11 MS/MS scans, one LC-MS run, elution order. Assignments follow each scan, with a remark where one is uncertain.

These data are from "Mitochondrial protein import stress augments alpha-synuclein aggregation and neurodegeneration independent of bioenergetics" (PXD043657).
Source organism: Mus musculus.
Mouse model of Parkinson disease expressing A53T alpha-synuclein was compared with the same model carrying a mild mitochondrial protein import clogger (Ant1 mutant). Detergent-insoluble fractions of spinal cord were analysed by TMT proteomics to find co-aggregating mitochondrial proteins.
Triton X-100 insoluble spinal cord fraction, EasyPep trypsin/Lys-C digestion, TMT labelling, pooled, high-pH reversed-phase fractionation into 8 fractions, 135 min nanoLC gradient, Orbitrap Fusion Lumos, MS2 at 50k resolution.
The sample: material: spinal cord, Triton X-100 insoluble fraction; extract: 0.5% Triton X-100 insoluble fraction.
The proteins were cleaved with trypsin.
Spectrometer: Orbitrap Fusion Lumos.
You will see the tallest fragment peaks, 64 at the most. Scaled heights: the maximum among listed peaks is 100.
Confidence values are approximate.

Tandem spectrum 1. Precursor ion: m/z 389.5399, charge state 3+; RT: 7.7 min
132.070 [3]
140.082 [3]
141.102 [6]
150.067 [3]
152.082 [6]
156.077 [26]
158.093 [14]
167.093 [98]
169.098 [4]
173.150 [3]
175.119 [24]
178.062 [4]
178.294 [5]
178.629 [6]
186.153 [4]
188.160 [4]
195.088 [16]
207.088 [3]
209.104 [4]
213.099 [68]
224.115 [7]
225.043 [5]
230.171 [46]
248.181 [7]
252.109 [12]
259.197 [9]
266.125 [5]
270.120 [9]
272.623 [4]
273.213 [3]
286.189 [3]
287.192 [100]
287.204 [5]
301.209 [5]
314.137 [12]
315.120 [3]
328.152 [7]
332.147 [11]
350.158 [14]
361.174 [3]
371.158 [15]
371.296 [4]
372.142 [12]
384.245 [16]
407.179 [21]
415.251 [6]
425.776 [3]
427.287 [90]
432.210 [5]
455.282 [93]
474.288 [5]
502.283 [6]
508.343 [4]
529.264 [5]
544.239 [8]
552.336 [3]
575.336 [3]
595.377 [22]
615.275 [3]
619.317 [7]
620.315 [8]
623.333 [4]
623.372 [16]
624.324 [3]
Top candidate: (+229.16)-GPAPAHGHH(+57.02)
How sure: low, 55%
Not ruled out: (+229.16)-GPAPAHGH(+57.02)H, very low, 15%; other, very low, 30%
The peaks do not settle the modification site.
What each peak is for the first candidate: 213.099 [y1]; 350.158 [y2]; 407.179 [y3]; 544.239 [y4]; 272.623 [y4^2+]; 615.275 [y5]; 287.192 [b1]; 384.245 [b2]; 455.282 [b3]; 552.336 [b4]; 623.372 [b5]; 195.088 [y1-H2O]; 332.147 [y2-H2O]; 259.197 [a1]; 427.287 [a3]; 595.377 [a5]; 141.102 [int. PA-CO]; 169.098 [int. PA]; 209.104 [int. AH]; 266.125 [int. AHG]; 230.171 [cleaved tag]

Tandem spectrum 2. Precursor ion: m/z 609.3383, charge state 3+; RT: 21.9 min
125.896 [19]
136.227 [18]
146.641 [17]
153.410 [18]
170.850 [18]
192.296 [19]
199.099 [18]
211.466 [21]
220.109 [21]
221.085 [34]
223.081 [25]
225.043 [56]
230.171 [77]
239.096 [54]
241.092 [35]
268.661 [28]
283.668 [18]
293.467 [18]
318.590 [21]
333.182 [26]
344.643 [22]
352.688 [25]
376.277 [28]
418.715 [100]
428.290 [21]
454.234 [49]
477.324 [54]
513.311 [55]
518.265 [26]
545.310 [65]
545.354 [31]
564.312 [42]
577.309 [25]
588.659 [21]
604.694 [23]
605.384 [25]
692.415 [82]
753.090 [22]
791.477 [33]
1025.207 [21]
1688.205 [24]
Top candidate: (+229.16)-S(-18.01)QHTGNAQVSQTK(+229.16)
How sure: fairly high, 85%
Not ruled out: other, very low, 15%
What each peak is: 376.277 [y1]; 477.324 [y2]; 605.384 [y3]; 692.415 [y4]; 791.477 [y5]; 564.312 [b3]; 333.182 [b4^2+]; 418.715 [b6^2+]; 454.234 [b7^2+]; 518.265 [b8^2+]; 352.688 [b5-H2O^2+]; 230.171 [cleaved tag]

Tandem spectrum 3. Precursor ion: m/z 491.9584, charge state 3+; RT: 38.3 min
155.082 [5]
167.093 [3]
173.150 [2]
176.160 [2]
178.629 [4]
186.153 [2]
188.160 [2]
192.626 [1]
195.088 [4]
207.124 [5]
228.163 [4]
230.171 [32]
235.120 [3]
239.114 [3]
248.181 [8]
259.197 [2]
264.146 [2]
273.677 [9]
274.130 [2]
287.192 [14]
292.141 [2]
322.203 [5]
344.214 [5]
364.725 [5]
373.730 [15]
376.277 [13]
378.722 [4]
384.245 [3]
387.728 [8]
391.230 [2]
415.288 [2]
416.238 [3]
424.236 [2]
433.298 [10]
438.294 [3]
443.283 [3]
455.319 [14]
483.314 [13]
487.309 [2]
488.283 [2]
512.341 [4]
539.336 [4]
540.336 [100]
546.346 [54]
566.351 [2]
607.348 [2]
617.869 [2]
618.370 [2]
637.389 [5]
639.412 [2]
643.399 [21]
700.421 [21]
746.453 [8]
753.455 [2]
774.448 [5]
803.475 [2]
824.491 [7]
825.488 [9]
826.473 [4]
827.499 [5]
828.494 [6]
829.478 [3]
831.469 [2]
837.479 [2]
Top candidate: (+229.16)-GPVGPHGPP(+15.99)GK(+229.16)
How sure: fairly high, 90%
What each peak is: 376.277 [y1]; 433.298 [y2]; 546.346 [y3]; 273.677 [y3^2+]; 643.399 [y4]; 322.203 [y4^2+]; 700.421 [y5]; 837.479 [y6]; 287.192 [b1]; 384.245 [b2]; 483.314 [b3]; 540.336 [b4]; 637.389 [b5]; 774.448 [b6]; 387.728 [b6^2+]; 831.469 [b7]; 416.238 [b7^2+]; 415.288 [y2-H2O]; 378.722 [b6-H2O^2+]; 259.197 [a1]; 455.319 [a3]; 512.341 [a4]; 746.453 [a6]; 803.475 [a7]; 155.082 [int. GP]; 167.093 [int. HG-CO]; 195.088 [int. HG]; 207.124 [int. PH-CO]; 235.120 [int. PH]; 292.141 [int. GPH]; 230.171 [cleaved tag]

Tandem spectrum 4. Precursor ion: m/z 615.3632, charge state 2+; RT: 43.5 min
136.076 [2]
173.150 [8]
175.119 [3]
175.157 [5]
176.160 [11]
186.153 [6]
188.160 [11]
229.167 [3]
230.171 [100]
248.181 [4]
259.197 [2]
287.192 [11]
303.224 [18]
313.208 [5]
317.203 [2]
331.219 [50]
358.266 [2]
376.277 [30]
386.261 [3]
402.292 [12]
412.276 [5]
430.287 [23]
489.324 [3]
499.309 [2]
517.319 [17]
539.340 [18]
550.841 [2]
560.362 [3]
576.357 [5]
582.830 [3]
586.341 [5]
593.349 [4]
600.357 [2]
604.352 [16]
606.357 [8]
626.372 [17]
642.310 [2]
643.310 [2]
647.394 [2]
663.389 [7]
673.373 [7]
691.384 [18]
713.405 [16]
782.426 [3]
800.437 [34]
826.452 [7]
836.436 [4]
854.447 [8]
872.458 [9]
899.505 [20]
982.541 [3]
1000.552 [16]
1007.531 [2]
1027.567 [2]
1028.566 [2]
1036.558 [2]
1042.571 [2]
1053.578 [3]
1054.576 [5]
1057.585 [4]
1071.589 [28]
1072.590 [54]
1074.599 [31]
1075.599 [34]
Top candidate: (+229.16)-TVSSSYK(+229.16)
How sure: high, 99%
What each peak is: 376.277 [y1]; 539.340 [y2]; 626.372 [y3]; 713.405 [y4]; 800.437 [y5]; 899.505 [y6]; 331.219 [b1]; 430.287 [b2]; 517.319 [b3]; 604.352 [b4]; 691.384 [b5]; 854.447 [b6]; 358.266 [y1-H2O]; 782.426 [y5-H2O]; 412.276 [b2-H2O]; 499.309 [b3-H2O]; 586.341 [b4-H2O]; 673.373 [b5-H2O]; 836.436 [b6-H2O]; 303.224 [a1]; 402.292 [a2]; 489.324 [a3]; 576.357 [a4]; 663.389 [a5]; 826.452 [a6]; 606.357 [prec-H2O^2+]; 136.076 [Y immonium]; 230.171 [cleaved tag]

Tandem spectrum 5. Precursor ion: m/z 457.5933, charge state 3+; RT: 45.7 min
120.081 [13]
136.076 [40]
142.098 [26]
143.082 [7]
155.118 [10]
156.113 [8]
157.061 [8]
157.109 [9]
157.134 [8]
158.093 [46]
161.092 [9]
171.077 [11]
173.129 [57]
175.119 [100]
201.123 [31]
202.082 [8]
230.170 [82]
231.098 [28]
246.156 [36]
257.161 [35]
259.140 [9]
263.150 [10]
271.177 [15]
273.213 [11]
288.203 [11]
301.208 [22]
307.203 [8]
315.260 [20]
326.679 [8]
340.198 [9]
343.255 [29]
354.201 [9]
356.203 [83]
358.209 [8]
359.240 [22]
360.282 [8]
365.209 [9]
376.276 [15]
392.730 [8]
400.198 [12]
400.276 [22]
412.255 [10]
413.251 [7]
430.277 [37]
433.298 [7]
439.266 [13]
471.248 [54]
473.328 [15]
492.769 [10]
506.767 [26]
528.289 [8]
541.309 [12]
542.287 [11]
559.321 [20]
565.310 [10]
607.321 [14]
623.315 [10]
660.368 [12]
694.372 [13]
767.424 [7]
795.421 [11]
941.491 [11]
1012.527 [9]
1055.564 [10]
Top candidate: (+229.16)-LRD(-18.01)DTEAAIR
How sure: low, 50%
Not ruled out: (+229.16)-LRDD(-18.01)TEAAIR, low, 40%
The peaks do not settle the modification site.
What each peak is for the first candidate: 175.119 [y1]; 288.203 [y2]; 359.240 [y3]; 430.277 [y4]; 559.321 [y5]; 660.368 [y6]; 343.255 [b1]; 356.203 [b4^2+]; 941.491 [b6]; 471.248 [b6^2+]; 1012.527 [b7]; 506.767 [b7^2+]; 542.287 [b8^2+]; 157.109 [y1-H2O]; 158.093 [y1-NH3]; 271.177 [y2-NH3]; 413.251 [y4-NH3]; 541.309 [y5-H2O]; 694.372 [b4-NH3]; 795.421 [b5-NH3]; 315.260 [a1]; 143.082 [int. AA]; 231.098 [int. TE]; 230.170 [cleaved tag]

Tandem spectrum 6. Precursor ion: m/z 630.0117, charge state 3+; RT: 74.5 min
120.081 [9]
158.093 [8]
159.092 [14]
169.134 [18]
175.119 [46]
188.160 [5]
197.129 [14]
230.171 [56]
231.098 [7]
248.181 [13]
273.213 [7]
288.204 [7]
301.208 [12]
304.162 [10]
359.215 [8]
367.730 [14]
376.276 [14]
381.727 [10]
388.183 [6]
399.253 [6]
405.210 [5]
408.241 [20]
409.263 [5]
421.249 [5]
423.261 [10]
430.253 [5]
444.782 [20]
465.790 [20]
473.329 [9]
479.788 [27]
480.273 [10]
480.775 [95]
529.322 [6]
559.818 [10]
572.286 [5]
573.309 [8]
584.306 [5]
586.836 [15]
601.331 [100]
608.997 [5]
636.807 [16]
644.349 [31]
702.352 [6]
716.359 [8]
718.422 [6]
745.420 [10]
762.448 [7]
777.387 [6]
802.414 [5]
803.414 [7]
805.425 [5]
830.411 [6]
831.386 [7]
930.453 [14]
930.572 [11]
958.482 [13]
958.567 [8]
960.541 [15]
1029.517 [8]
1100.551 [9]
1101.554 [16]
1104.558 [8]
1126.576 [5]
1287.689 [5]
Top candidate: (+229.16)-GR(+14.02)GFTPVVDDPVTER
How sure: medium, 75%
Not ruled out: other, very low, 25%
What each peak is: 175.119 [y1]; 304.162 [y2]; 405.210 [y3]; 601.331 [y5]; 716.359 [y6]; 831.386 [y7]; 930.453 [y8]; 1029.517 [y9]; 1126.576 [y10]; 762.448 [b5]; 381.727 [b5^2+]; 430.253 [b6^2+]; 958.567 [b7]; 479.788 [b7^2+]; 529.322 [b8^2+]; 586.836 [b9^2+]; 1287.689 [b10]; 644.349 [b10^2+]; 158.093 [y1-NH3]; 388.183 [y3-NH3]; 584.306 [y5-NH3]; 745.420 [b5-NH3]; 421.249 [b6-H2O^2+]; 930.572 [a7]; 169.134 [int. PV-CO]; 197.129 [int. PV]; 231.098 [int. TE]; 120.081 [F immonium]; 230.171 [cleaved tag]

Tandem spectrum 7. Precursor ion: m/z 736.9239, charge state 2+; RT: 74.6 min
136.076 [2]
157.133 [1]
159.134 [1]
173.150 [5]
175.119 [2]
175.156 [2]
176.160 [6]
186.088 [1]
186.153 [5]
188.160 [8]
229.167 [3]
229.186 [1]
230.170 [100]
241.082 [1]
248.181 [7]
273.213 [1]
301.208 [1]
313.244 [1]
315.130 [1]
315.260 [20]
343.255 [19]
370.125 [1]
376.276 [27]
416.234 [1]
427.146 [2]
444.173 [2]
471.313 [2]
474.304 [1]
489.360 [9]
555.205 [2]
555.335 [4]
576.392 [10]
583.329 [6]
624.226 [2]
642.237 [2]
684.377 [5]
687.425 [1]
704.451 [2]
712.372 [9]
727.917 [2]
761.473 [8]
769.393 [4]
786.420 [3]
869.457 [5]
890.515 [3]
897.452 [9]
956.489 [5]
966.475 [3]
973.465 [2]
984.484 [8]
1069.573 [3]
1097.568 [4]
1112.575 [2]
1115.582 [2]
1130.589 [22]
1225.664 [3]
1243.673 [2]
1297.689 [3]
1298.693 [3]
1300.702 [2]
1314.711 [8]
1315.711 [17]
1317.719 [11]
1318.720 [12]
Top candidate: (+229.16)-LE(-18.01)EEGQSLK(+229.16)
How sure: low, 45%
Not ruled out: (+229.16)-LEE(-18.01)EGQSLK(+229.16), low, 45%
The peaks do not settle the modification site.
What each peak is for the first candidate: 376.276 [y1]; 489.360 [y2]; 576.392 [y3]; 704.451 [y4]; 761.473 [y5]; 890.515 [y6]; 1130.589 [y8]; 343.255 [b1]; 583.329 [b3]; 712.372 [b4]; 769.393 [b5]; 897.452 [b6]; 984.484 [b7]; 1097.568 [b8]; 687.425 [y4-NH3]; 1112.575 [y8-H2O]; 966.475 [b7-H2O]; 315.260 [a1]; 555.335 [a3]; 684.377 [a4]; 869.457 [a6]; 956.489 [a7]; 1069.573 [a8]; 727.917 [prec-H2O^2+]; 186.088 [int. GQ]; 241.082 [int. E(-18.01)E]; 315.130 [int. EGQ]; 370.125 [int. E(-18.01)EE]; 427.146 [int. E(-18.01)EEG]; 444.173 [int. EEGQ]; 230.170 [cleaved tag]

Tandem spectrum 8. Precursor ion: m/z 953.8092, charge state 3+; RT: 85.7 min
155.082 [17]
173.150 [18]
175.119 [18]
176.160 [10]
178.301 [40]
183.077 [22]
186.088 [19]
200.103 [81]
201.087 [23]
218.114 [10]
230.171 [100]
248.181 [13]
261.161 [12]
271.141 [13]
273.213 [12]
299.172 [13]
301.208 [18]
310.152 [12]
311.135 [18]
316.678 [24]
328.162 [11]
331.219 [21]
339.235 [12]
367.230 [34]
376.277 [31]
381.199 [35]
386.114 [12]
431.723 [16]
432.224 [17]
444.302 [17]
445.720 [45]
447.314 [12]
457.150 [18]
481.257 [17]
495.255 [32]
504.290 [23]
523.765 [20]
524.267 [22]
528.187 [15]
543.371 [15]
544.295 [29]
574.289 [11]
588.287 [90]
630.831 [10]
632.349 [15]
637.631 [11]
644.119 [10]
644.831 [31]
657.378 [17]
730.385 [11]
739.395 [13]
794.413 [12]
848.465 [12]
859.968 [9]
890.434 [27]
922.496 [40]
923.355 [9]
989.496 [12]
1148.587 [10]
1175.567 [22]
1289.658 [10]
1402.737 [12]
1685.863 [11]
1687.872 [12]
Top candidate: (+229.16)-HHQEEVGELLGQIQGC(+57.02)GAAQAQAQA
How sure: fairly high, 90%
What each peak is: 218.114 [y2]; 367.230 [b1]; 504.290 [b2]; 632.349 [b3]; 316.678 [b3^2+]; 381.199 [b4^2+]; 890.434 [b5]; 445.720 [b5^2+]; 989.496 [b6]; 495.255 [b6^2+]; 523.765 [b7^2+]; 1175.567 [b8]; 588.287 [b8^2+]; 644.831 [b9^2+]; 200.103 [y2-H2O]; 201.087 [y2-NH3]; 271.141 [y3-H2O]; 339.235 [a1]; 299.172 [int. LGQ]; 328.162 [int. QAQ]; 230.171 [cleaved tag]; 524.267 [b7^2+ M+1]

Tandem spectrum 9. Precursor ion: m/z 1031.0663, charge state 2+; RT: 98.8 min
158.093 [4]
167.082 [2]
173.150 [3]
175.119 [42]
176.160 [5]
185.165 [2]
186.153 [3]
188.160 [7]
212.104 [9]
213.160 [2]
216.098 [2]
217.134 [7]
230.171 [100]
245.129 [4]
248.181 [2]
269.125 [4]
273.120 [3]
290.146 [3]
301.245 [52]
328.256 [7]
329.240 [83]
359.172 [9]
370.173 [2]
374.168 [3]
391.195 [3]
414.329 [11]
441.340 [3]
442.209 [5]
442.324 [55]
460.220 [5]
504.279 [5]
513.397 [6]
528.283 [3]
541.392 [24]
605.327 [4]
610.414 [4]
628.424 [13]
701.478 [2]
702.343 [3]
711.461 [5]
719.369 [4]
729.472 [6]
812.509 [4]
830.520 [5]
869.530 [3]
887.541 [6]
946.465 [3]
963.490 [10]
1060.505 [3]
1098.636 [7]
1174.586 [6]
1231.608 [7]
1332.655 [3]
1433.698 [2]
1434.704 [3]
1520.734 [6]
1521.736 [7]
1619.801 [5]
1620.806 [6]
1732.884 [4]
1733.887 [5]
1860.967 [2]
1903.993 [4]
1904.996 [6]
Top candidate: (+229.16)-VIVSTTGPNPFNTLTDR
How sure: high, 99%
What each peak is: 175.119 [y1]; 290.146 [y2]; 391.195 [y3]; 504.279 [y4]; 605.327 [y5]; 719.369 [y6]; 963.490 [y8]; 1174.586 [y10]; 1231.608 [y11]; 1332.655 [y12]; 1433.698 [y13]; 1520.734 [y14]; 1619.801 [y15]; 1732.884 [y16]; 329.240 [b1]; 442.324 [b2]; 541.392 [b3]; 628.424 [b4]; 729.472 [b5]; 830.520 [b6]; 887.541 [b7]; 1098.636 [b9]; 158.093 [y1-NH3]; 273.120 [y2-NH3]; 374.168 [y3-NH3]; 702.343 [y6-NH3]; 946.465 [y8-NH3]; 1060.505 [y9-NH3]; 610.414 [b4-H2O]; 711.461 [b5-H2O]; 812.509 [b6-H2O]; 869.530 [b7-H2O]; 301.245 [a1]; 414.329 [a2]; 513.397 [a3]; 701.478 [a5]; 185.165 [int. IV-CO]; 212.104 [int. PN]; 213.160 [int. IV]; 216.098 [int. NT]; 217.134 [int. PF-CO]; 245.129 [int. PF]; 269.125 [int. GPN]; 359.172 [int. NPF]; 370.173 [int. TGPN]; 460.220 [int. PFNT]; 230.171 [cleaved tag]; 1434.704 [y13 M+1]; 1521.736 [y14 M+1]; 1620.806 [y15 M+1]; 1733.887 [y16 M+1]

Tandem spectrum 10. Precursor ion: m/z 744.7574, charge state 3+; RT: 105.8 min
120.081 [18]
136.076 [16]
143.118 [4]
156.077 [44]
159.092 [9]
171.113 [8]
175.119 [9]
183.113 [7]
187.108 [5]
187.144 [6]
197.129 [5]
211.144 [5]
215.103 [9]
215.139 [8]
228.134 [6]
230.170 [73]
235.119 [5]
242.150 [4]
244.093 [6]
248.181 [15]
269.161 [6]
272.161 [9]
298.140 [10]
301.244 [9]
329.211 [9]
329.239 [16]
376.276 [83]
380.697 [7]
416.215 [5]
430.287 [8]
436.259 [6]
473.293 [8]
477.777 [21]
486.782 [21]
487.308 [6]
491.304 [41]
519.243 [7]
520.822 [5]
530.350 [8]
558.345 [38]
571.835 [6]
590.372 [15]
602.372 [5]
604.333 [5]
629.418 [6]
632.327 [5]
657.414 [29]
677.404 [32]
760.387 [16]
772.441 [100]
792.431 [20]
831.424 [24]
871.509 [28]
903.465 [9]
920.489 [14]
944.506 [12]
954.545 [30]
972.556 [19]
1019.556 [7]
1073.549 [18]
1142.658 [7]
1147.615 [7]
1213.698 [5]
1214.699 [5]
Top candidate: (+229.16)-VTGAVDVTLGAVQN(+0.98)SVDK(+229.16)
How sure: high, 99%
What each peak is: 376.276 [y1]; 491.304 [y2]; 590.372 [y3]; 677.404 [y4]; 792.431 [y5]; 920.489 [y6]; 1019.556 [y7]; 1147.615 [y9]; 329.239 [b1]; 430.287 [b2]; 487.308 [b3]; 558.345 [b4]; 657.414 [b5]; 772.441 [b6]; 871.509 [b7]; 972.556 [b8]; 1142.658 [b10]; 1213.698 [b11]; 473.293 [y2-H2O]; 903.465 [y6-NH3]; 954.545 [b8-H2O]; 301.244 [a1]; 530.350 [a4]; 629.418 [a5]; 143.118 [int. AV-CO]; 171.113 [int. AV]; 187.108 [int. SV]; 187.144 [int. TL-CO]; 197.129 [int. TL-H2O]; 215.103 [int. VD]; 215.139 [int. TL]; 228.134 [int. VQ]; 242.150 [int. LGA]; 244.093 [int. QN(+0.98)]; 272.161 [int. TLG]; 230.170 [cleaved tag]; 1214.699 [b11 M+1]

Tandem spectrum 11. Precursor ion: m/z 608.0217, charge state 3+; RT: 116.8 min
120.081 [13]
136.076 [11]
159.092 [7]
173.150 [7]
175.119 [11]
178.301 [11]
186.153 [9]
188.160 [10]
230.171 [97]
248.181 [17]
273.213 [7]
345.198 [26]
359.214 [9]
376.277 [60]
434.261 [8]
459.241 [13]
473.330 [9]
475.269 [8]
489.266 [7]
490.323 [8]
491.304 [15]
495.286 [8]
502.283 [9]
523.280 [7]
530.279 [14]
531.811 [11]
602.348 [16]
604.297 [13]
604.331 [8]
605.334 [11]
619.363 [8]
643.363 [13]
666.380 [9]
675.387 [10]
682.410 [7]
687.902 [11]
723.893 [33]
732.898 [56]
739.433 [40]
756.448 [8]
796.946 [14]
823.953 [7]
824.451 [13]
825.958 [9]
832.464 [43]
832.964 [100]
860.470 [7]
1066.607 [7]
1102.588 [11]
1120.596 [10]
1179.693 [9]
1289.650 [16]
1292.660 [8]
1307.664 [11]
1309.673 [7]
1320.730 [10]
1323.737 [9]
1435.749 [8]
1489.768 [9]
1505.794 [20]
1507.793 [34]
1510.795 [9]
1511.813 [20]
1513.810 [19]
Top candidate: unassigned